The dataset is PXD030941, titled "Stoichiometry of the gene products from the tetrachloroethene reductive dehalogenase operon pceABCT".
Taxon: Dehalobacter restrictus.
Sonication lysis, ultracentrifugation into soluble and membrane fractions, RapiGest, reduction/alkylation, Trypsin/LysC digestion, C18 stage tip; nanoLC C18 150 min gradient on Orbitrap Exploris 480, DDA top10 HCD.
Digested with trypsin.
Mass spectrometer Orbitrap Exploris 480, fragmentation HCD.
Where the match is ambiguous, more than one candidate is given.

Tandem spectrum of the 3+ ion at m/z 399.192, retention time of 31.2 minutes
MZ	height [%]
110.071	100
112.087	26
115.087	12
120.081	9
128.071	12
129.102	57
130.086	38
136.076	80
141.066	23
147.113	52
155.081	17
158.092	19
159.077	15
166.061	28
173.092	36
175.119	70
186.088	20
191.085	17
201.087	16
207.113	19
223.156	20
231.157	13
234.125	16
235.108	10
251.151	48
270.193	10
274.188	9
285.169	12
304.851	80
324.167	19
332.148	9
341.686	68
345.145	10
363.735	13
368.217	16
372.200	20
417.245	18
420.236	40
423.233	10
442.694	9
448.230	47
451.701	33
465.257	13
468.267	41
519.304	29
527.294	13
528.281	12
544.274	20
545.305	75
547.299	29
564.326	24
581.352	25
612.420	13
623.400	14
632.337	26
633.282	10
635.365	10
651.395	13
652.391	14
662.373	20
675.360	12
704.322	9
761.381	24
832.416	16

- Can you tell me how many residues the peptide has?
  Residue count: 10.

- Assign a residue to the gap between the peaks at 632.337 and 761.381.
  Gap 129.044: glutamate (E), residue mass 129.043.

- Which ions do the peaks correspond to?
  immonium R-NH3	112.09
y1-H2O	129.10
y1-NH3	130.09
immonium Y	136.08
y1	147.11
a2	173.09
b2	201.09
y5	632.34
y6	761.38
y7	832.42

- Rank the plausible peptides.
  1. AEYAEEEARK - 99%

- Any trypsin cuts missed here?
  1 altogether: after R9.

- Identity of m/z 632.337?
  The peak at m/z 632.337 is the ion y5, which here means the last 5 residues (EEARK), charge 1+.

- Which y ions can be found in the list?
  y1, y5, y6 and y7.

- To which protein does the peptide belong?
  Global transcriptional regulator CodY (codY, A0A857DFZ3), residues 161 to 170.